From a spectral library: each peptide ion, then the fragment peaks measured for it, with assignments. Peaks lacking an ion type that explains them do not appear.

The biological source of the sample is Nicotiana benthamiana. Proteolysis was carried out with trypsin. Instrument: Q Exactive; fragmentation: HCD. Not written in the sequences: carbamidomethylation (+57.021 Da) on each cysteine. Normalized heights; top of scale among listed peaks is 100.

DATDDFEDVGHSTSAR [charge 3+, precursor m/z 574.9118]
159.076 / 100 (a2), 715.347 / 99 (y7), 187.071 / 54 (b2), 521.268 / 54 (y5), 929.442 / 42 (y9), 718.305 / 40 (y13²⁺), 660.792 / 38 (y12²⁺), 603.280 / 38 (y11²⁺),
814.416 / 32 (y8), 658.325 / 30 (y6), 1058.483 / 29 (y10), 768.829 / 27 (y14²⁺), 529.746 / 25 (y10²⁺), 407.711 / 25 (y8²⁺), 332.107 / 24 (internal TDD), 465.225 / 20 (y9²⁺),
175.119 / 18 (y1), 217.081 / 18 (internal TD), 392.144 / 17 (internal DFE), 434.235 / 16 (y4), 520.741 / 14 (y10-H2O²⁺), 235.107 / 13 (internal DF-CO), 189.087 / 13 (internal ST), 358.177 / 13 (y7²⁺),
329.666 / 11 (y6²⁺), 171.076 / 11 (internal ST-H2O), 288.117 / 10 (b3), 263.102 / 9 (internal DF), 378.129 / 9 (internal DDF), 709.800 / 8 (y13-NH3²⁺), 173.092 / 7 (internal AT), 270.107 / 7 (b3-H2O),
314.097 / 6 (internal TDD-H2O), 333.187 / 6 (y3), 759.821 / 6 (y14-H2O²⁺), 594.273 / 6 (y11-H2O²⁺), 277.118 / 6 (internal FE)
Confidence: 0.99

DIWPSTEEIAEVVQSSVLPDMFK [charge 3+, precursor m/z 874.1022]
159.092 / 100 (imm W), 637.301 / 66 (y5), 1023.515 / 36 (y9), 750.384 / 33 (y6), 201.123 / 25 (a2), 1151.569 / 19 (y10), 936.478 / 18 (y8), 229.118 / 14 (b2),
1134.552 / 13 (y10-NH3), 1142.534 / 13 (b10), 657.309 / 13 (internal PSTEEI), 544.225 / 12 (internal PSTEE), 849.439 / 12 (y7), 415.195 / 11 (b3), 1251.642 / 10 (y11 M+1), 831.455 / 10 (y7-H2O),
425.221 / 10 (y3), 1250.634 / 9 (y11), 1071.490 / 9 (b9), 294.180 / 8 (y2), 1271.579 / 8 (b11), 540.247 / 8 (y4)
Confidence: 0.99

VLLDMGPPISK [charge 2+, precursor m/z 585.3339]
185.164 / 100 (a2), 957.504 / 91 (y9), 213.159 / 69 (b2), 844.421 / 68 (y8), 729.395 / 51 (y7), 598.354 / 47 (y6), 541.333 / 42 (y5), 1070.587 / 13 (y10),
234.144 / 11 (y2), 229.117 / 10 (internal LD), 199.180 / 10 (internal LL-CO), 201.123 / 9 (internal IS), 342.202 / 9 (internal LLD), 444.283 / 7 (y4), 227.174 / 6 (internal LL), 441.272 / 6 (b4),
155.081 / 6 (internal GP), 308.197 / 5 (internal PPI), 252.134 / 5 (internal GPP), 939.502 / 4 (y9-H2O), 298.175 / 4 (internal PIS), 523.326 / 4 (y5-H2O), 173.128 / 3 (internal IS-CO), 826.411 / 3 (y8-H2O),
326.243 / 3 (b3)
Confidence: 0.99

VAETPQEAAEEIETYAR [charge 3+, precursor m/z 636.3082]
639.309 / 100 (y5), 752.393 / 64 (y6), 510.266 / 62 (y4), 1010.479 / 45 (y8), 881.436 / 45 (y7), 175.119 / 44 (y1), 171.112 / 41 (b2), 1081.512 / 33 (y9),
355.160 / 32 (internal PQE), 409.220 / 27 (y3), 426.197 / 21 (internal PQEA), 826.393 / 18 (b8), 621.303 / 15 (y5-H2O), 863.428 / 13 (y7-H2O)
Confidence: 0.99

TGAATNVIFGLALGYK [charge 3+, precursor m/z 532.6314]
868.491 / 100 (y8), 721.425 / 46 (y7), 615.307 / 43 (b7), 598.285 / 20 (b7-NH3), 367.197 / 19 (y3), 516.240 / 18 (b6), 498.231 / 16 (b6-H2O), 981.573 / 15 (y9),
480.281 / 15 (y4), 551.319 / 14 (y5), 499.218 / 12 (b6-NH3), 664.406 / 11 (y6), 597.301 / 8 (b7-H2O), 587.309 / 8 (a7), 301.150 / 7 (b4), 386.201 / 7 (internal ATNV),
310.175 / 7 (y2), 230.113 / 6 (b3), 216.097 / 6 (internal TN), 159.077 / 6 (b2), 173.093 / 5 (internal AT)
Confidence: 0.99